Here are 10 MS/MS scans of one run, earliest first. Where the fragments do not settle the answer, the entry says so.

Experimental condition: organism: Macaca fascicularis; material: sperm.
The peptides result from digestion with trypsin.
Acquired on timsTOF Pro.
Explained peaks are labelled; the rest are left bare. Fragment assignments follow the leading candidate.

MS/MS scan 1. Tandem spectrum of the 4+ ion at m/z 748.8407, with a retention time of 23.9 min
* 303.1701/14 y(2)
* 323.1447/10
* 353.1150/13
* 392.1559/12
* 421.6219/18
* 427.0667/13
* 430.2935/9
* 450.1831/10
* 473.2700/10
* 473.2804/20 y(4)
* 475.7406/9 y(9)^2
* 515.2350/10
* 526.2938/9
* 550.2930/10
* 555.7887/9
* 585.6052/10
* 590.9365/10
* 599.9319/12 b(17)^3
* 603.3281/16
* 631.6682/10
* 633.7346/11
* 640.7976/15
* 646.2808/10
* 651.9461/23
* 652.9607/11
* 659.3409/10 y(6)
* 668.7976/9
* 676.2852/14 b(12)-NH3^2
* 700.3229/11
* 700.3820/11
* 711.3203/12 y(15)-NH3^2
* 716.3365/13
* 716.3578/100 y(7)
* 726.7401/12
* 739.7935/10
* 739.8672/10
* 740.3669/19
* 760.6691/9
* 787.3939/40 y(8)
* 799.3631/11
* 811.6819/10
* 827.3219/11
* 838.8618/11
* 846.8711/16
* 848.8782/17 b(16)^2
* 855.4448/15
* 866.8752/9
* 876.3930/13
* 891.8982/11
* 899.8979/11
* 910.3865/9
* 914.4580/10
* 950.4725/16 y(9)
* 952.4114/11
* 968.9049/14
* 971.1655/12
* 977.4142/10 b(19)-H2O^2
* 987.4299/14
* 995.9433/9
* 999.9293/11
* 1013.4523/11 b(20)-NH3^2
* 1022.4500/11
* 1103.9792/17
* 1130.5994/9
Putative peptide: DQSETGLHKPC[+57.0215]DVSAATSSAYAGGEGIQR (90%)
Chemical formula: C122H194N38O48S
Monoisotopic mass: 2991.3628 Da
Intensity explained: 32%
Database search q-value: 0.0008
Order not fixed by the main ion series: D1-A16, S18-A20, G24-E25, G26-I27, Q28-R29

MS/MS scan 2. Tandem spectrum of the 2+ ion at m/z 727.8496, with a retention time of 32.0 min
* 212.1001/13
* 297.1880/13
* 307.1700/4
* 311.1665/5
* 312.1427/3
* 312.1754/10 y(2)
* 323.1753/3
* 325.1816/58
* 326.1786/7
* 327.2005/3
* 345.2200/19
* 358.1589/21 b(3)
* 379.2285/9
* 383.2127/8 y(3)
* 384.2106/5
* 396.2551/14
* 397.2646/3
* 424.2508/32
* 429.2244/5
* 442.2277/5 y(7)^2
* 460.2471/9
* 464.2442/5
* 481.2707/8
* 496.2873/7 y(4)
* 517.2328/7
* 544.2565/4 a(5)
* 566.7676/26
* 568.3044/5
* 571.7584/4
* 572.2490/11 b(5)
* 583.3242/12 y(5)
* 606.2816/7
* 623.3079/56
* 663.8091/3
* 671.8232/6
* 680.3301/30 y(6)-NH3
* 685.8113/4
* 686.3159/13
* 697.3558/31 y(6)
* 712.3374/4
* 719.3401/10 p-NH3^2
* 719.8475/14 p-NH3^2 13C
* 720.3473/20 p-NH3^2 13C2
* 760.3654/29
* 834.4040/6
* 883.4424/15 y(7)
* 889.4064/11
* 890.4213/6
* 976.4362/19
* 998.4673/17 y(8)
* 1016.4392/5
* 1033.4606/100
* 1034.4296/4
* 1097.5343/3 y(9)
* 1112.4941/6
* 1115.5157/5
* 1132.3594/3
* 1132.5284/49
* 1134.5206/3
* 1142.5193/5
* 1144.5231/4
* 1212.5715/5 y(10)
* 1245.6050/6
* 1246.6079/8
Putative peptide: LEDVDWNSIAHR (90%)
Chemical formula: C63H95N19O21
Monoisotopic mass: 1453.6950 Da
Intensity explained: 26%
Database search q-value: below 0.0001
Order not fixed by the main ion series: L1-E2, H11-R12

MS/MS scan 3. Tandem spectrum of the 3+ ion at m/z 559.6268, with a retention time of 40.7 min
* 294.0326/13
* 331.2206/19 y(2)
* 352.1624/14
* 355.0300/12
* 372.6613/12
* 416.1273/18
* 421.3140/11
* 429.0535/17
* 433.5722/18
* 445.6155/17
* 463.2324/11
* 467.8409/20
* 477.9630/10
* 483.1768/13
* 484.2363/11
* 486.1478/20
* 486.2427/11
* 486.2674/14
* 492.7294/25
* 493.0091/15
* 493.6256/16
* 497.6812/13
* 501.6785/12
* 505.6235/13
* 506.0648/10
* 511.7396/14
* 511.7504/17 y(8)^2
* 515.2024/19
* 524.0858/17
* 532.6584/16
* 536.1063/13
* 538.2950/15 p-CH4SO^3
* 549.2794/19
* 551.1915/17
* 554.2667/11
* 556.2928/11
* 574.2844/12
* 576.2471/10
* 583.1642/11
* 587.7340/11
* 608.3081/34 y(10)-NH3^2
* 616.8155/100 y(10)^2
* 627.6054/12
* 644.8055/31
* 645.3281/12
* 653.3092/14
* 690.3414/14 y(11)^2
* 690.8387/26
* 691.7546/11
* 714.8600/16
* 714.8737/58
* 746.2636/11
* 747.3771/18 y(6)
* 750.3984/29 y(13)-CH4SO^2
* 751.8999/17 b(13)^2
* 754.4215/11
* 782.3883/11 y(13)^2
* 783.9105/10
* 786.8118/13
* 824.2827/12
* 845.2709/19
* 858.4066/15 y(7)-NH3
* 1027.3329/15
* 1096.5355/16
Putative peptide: IALM[+15.9949]PLFQAETDRR (99%)
Chemical formula: C73H121N21O22S
Monoisotopic mass: 1675.8716 Da
Intensity explained: 26%
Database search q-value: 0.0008
Order not fixed by the main ion series: A2-L3, P5-L6, F7-Q8, A9-D12

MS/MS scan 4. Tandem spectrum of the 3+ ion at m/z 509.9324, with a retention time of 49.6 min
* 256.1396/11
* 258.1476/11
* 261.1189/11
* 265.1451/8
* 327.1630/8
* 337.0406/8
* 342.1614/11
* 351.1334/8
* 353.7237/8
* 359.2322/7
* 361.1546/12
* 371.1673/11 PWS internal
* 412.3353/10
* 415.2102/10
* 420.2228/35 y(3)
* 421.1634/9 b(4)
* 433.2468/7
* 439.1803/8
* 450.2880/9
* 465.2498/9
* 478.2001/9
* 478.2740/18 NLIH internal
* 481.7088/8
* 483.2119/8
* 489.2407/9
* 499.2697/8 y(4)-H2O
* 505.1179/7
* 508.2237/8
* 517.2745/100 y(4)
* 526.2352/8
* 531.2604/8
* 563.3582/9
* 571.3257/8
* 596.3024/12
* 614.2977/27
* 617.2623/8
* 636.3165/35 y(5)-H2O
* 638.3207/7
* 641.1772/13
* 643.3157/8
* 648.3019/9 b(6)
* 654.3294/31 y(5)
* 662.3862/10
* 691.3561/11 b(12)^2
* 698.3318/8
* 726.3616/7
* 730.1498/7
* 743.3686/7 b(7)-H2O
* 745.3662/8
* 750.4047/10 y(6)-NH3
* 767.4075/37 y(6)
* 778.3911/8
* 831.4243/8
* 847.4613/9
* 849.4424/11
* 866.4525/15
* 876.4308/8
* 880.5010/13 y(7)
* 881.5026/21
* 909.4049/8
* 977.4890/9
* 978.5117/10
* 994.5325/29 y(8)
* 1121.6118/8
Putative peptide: FSDAINLIHPWSK (99%)
Chemical formula: C72H106N18O19
Monoisotopic mass: 1526.7882 Da
Intensity explained: 43%
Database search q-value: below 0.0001
Order not fixed by the main ion series: F1-A4, W11-S12

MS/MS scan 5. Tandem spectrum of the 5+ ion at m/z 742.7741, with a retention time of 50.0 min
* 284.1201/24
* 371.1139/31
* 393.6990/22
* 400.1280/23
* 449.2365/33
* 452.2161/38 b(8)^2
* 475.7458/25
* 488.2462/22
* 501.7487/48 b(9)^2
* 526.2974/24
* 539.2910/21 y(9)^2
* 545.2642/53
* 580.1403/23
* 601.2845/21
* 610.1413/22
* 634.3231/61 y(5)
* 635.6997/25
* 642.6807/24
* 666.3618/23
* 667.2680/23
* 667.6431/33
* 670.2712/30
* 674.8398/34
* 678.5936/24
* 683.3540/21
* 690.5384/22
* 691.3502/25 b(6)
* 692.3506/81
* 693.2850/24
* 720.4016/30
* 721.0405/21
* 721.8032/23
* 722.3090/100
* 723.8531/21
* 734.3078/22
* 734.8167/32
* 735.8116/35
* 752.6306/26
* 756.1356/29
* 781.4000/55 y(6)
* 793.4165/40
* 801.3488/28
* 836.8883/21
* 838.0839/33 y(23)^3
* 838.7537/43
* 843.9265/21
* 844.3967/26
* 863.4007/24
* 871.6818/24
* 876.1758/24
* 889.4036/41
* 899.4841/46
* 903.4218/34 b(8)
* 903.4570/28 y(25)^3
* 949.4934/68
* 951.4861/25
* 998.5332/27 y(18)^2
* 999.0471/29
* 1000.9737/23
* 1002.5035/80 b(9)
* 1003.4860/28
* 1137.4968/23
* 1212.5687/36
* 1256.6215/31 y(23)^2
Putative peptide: LPNQTHPDVPVGDESQAQVLHVVGDKPAFSFQPR (90%)
Chemical formula: C165H253N47O51
Monoisotopic mass: 3708.8649 Da
Intensity explained: 23%
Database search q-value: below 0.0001
Order not fixed by the main ion series: L1-H6, P7-D8, P10-V11, G12-Q16, A17-D25, K26-A28, S30-R34

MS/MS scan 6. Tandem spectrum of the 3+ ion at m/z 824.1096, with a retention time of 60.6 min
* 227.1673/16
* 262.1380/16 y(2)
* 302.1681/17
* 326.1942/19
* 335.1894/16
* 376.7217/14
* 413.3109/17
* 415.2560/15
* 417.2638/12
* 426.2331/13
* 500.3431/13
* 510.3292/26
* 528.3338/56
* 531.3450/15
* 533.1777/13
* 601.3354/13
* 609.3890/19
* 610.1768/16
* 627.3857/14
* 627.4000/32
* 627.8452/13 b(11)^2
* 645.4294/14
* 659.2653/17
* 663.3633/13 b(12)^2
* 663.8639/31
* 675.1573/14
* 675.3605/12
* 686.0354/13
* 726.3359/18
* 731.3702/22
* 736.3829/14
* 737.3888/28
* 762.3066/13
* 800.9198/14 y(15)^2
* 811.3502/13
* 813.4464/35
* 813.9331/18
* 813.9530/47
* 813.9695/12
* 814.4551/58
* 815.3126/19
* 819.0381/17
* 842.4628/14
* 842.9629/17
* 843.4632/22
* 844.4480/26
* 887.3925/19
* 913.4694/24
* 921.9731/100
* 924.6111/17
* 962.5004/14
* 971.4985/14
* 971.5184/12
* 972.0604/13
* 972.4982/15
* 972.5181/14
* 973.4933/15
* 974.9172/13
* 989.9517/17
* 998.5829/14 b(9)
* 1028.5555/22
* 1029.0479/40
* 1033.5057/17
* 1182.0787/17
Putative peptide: HQPAPIILQQQALPDLLSGTSDK (55%); or STLILVC[+57.0215]GPPPLIQTAAHPNLEK picked at isotope +1 (20%)

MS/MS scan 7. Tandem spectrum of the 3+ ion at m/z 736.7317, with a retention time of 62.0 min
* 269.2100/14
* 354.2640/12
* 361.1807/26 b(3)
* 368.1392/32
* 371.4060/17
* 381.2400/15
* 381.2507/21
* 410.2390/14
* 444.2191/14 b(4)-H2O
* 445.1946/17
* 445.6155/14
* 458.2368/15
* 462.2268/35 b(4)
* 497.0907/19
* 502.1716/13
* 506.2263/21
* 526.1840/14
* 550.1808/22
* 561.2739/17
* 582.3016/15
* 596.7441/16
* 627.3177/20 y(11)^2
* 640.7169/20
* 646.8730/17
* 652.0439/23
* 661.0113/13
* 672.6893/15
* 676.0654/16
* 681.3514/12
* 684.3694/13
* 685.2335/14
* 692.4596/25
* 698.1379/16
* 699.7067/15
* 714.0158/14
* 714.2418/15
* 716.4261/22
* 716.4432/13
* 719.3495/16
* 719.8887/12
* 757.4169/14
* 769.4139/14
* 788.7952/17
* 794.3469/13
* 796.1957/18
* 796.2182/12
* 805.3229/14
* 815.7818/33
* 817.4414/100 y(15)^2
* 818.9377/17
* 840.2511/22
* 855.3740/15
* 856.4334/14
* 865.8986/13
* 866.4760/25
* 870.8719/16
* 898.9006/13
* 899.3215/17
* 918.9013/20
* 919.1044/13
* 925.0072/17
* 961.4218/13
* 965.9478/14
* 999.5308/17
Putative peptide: VNFTIPVALPIQQDHSTLSK (90%)
Chemical formula: C100H162N26O30
Monoisotopic mass: 2207.1950 Da
Intensity explained: 17%
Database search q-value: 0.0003
Order not fixed by the main ion series: V1-F3, P6-L9, P10-K20

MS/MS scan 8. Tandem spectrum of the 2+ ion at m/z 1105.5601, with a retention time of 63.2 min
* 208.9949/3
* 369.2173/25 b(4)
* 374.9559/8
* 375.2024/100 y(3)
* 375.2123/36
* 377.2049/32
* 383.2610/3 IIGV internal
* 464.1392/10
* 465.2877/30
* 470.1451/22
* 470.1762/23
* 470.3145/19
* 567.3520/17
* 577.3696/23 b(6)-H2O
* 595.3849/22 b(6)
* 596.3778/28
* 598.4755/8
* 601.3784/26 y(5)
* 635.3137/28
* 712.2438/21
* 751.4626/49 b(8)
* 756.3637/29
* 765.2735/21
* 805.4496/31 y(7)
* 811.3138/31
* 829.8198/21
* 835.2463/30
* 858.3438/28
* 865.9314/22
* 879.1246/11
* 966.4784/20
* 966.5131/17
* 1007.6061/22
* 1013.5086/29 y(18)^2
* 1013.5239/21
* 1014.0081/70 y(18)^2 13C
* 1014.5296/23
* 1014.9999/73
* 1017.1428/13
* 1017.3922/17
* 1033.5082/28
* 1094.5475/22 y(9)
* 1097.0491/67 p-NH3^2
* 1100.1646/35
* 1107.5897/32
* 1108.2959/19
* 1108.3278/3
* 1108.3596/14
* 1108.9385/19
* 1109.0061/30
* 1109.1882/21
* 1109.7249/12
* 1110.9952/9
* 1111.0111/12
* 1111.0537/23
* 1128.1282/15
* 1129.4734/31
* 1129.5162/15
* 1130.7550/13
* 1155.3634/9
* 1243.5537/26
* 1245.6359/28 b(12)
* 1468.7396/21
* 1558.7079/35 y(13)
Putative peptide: AIPSIIGVNNHEC[+57.0215]GFLLPMK (90%)
Chemical formula: C99H160N26O27S2
Monoisotopic mass: 2209.1388 Da
Intensity explained: 33%
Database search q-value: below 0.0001
Order not fixed by the main ion series: A1-I2, P3-S4, N9-H11, G14-F15, P18-K20

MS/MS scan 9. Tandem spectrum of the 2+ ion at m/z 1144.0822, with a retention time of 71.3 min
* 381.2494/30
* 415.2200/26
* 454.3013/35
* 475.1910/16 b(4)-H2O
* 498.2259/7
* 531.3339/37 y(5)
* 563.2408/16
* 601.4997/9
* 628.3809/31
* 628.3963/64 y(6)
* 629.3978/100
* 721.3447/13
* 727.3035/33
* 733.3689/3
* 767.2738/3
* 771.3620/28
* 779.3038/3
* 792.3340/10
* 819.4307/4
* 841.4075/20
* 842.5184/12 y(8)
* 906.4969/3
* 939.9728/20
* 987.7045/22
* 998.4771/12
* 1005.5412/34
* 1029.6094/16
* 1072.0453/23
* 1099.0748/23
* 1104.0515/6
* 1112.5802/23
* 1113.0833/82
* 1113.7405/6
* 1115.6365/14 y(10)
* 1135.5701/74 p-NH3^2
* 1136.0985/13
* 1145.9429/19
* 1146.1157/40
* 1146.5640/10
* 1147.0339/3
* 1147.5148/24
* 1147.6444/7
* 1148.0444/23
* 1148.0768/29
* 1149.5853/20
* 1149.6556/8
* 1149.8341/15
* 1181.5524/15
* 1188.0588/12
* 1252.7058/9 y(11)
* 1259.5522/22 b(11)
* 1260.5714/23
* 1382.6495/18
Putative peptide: M[+15.9949]MITSQDVLHSWTIPTLGLK (80%); or MM[+15.9949]ITSQDVLHSWTIPTLGLK (5%)

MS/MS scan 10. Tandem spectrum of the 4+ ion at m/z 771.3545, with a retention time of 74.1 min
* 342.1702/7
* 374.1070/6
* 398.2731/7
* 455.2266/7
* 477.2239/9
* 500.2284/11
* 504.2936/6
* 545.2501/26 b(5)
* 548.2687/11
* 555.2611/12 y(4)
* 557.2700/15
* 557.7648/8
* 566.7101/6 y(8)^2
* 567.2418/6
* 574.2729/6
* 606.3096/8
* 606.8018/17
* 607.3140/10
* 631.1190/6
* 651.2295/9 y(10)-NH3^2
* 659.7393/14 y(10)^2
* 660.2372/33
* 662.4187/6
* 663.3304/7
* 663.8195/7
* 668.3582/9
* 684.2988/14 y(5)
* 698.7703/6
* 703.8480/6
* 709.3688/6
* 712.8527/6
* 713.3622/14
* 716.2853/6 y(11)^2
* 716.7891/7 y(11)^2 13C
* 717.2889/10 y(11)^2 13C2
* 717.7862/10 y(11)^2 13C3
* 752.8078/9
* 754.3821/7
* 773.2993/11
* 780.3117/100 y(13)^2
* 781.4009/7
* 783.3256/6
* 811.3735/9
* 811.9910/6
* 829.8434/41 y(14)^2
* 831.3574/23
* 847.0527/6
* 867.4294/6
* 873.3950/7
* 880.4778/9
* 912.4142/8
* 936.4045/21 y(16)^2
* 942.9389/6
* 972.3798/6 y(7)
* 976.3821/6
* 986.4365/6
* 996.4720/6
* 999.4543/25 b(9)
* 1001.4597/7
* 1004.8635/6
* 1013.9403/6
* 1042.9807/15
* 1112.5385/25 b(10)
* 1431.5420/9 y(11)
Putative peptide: LSTDQPEEVLVNVVGALGEC[+57.0215]C[+57.0215]QEHENR (90%)
Chemical formula: C126H204N38O48S2
Monoisotopic mass: 3081.4132 Da
Intensity explained: 45%
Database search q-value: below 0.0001
Order not fixed by the main ion series: L1-Q5, P6-V9, N12-V13, G15-A16, G18-E19, C21-Q22, H24-R27